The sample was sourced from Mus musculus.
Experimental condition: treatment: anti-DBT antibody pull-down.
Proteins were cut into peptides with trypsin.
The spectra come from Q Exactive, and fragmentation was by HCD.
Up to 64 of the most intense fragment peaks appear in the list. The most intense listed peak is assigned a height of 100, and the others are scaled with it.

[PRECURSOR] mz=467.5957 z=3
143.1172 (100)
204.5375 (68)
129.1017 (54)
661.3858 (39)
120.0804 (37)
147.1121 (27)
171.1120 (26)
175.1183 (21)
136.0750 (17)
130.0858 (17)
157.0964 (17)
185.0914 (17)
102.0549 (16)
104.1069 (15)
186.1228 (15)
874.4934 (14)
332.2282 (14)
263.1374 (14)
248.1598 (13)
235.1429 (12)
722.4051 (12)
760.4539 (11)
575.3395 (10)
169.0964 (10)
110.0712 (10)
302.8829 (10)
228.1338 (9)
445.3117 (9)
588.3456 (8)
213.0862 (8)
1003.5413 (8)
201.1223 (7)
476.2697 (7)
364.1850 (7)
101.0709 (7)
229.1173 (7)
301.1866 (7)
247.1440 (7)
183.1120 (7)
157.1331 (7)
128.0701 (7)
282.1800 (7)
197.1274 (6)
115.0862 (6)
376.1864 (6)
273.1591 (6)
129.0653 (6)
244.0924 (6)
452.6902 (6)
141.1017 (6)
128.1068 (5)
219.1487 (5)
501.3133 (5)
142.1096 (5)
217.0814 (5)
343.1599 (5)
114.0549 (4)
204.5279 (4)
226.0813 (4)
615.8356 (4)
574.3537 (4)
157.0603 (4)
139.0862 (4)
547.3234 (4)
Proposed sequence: GLAGVENVSELK[Carbamidomethyl]K
ID confidence: 90%
Molecular formula: C60H105N17O21
Calculated monoisotopic mass: 1399.7671 Da
Mass error: -1.3 ppm
Intensity explained: 42%
Bonds covered: 9 of 12
Source protein: Glycogen phosphorylase, muscle form (Pygm, Q9WUB3)
Residues: 18-30
Marked peaks: 102.0549 [imm E]; 129.1017 [y1-H2O]; 130.0858 [y1-NH3]; 143.1172 [a2]; 147.1121 [y1]; 171.1120 [b2]; 228.1338 [internal AGV]; 332.2282 [y2]; 343.1599 [internal VEN]; 445.3117 [y3]; 574.3537 [y4]; 615.8356 [y11²⁺]; 661.3858 [y5]; 760.4539 [y6]; 874.4934 [y7]; 1003.5413 [y8]